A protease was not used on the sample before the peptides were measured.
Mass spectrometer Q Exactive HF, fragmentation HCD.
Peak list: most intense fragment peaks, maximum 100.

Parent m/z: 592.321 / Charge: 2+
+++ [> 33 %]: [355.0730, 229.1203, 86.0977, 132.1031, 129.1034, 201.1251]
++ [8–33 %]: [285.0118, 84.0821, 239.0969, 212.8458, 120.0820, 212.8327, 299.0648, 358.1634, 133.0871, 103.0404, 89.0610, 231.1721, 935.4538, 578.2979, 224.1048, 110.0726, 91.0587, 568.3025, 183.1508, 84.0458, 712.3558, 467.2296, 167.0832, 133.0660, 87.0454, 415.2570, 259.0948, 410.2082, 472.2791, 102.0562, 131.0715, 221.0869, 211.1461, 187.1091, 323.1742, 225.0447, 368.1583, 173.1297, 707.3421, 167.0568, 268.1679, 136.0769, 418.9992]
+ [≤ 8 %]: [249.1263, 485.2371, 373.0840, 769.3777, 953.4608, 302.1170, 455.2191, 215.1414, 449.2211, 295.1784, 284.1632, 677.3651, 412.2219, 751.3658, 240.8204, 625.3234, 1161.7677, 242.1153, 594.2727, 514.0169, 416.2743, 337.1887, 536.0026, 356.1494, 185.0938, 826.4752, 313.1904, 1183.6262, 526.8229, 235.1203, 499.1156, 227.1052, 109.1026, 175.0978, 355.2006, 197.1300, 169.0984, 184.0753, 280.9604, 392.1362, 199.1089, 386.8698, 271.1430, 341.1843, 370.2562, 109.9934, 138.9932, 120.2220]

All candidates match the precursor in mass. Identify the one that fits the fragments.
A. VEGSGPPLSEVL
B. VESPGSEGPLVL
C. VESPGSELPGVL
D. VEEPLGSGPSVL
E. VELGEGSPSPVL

VEEPLGSGPSVL, candidate D. Match counts for b and y ions: 4 for A, 4 for B, 4 for C, 13 for D and 6 for E.

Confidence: near certain
Annotated peaks:
| m/z | ion |
|---|---|
| 84.0458 | immonium E-H2O |
| 86.0977 | immonium L/I |
| 102.0562 | immonium E |
| 132.1031 | y1 |
| 201.1251 | a2 |
| 224.1048 | internal SGP-H2O |
| 229.1203 | b2 |
| 231.1721 | y2 |
| 242.1153 | internal SGP |
| 268.1679 | internal PLG |
| 284.1632 | internal PSV |
| 341.1843 | internal GPSV |
| 355.2006 | internal PLGS |
| 356.1494 | internal EEP |
| 358.1634 | b3 |
| 412.2219 | internal PLGSG |
| 415.2570 | y4 |
| 455.2191 | b4 |
| 472.2791 | y5 |
| 568.3025 | b5 |
| 625.3234 | b6 |
| 712.3558 | b7 |
| 751.3658 | b8-H2O |
| 769.3777 | b8 |
| 826.4752 | y9 |
| 935.4538 | b10-H2O |
| 953.4608 | b10 |
| 1183.6262 | p |